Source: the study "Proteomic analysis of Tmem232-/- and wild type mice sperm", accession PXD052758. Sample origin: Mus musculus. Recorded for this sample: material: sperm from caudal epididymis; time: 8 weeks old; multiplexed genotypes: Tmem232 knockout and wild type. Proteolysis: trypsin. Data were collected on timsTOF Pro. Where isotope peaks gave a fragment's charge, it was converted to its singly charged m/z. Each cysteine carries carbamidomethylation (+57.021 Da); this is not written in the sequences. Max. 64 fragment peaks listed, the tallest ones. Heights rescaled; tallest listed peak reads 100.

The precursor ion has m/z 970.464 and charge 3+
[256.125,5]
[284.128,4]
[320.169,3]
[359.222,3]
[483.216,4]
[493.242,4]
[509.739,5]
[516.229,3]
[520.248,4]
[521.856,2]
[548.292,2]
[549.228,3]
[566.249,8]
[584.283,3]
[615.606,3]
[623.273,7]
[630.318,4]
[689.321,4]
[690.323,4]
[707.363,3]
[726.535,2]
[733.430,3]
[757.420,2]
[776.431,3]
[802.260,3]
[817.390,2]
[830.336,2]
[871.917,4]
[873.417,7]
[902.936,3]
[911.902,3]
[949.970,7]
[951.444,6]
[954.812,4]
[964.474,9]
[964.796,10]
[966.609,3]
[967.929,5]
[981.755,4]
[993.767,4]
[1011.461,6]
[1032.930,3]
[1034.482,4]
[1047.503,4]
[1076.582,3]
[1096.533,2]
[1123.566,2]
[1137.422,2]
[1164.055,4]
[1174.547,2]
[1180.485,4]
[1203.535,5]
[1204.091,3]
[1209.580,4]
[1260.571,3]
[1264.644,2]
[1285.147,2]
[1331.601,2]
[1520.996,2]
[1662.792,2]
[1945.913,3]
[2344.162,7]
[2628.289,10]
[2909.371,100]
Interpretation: GPEGPQGPPGHVGPPGPDECEILDIIM(+15.99)K - high
Molecular formula: C126H197N33O42S2; Calculated monoisotopic mass: 2908.3735 Da; Cleavages seen: 7 of 27; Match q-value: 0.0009; From protein: Collagen alpha-1(VI) chain (Col6a1, Q04857); Location: 574-601; Protein's organism: Mus musculus; Precursor neutral mass: 2908.370 Da; Stretches of unproven order: G1-E3, P5-Q6, G10-H11, V12-G13, P14-K28
Fragment assignments: y15^2 (871.92); y17^2 (949.97); y22 (2344.16); y24^2 (1285.15); b3 (284.13); b6 (566.25); b7 (623.27); b9 (817.39); b11 (1011.46); b13^2 (584.28); y11-NH3^2 (689.32); y22-NH3^2 (1164.06); b6-NH3 (549.23); a3 (256.13); parent-H2O^3 (964.47); parent-NH3^3 (964.80)